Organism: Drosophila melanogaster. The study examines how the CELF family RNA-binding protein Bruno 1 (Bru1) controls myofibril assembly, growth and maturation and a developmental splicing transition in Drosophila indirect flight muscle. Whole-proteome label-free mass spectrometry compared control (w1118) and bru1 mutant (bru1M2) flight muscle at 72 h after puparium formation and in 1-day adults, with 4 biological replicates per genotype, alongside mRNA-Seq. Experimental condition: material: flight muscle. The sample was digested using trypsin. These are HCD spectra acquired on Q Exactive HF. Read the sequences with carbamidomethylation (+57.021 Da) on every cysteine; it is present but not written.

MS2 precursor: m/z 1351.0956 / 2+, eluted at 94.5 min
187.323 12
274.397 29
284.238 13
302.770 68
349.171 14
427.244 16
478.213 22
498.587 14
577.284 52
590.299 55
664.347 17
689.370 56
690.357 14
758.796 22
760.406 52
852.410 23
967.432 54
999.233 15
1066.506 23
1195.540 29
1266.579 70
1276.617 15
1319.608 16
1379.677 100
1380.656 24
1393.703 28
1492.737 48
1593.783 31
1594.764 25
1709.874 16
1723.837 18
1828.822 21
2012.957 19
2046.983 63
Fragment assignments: {"349.171": "y3 +SDK", "478.213": "y4 +E", "577.284": "y5 +V", "852.410": "y7 +QF", "967.432": "y8 +D", "1066.506": "y9 +V", "1195.540": "y10 +E", "1266.579": "y11 +A", "1379.677": "y12 +L", "1492.737": "y13 +I", "1593.783": "y14 +T", "2046.983": "y18"}
Call: MESCM[+15.9949]PNLETILAEVDQFVESDK
Chance of being right: 0.60
Other candidates: M[+15.9949]ESCMPNLETILAEVDQFVESDK [0.25]
The fragments leave the site open.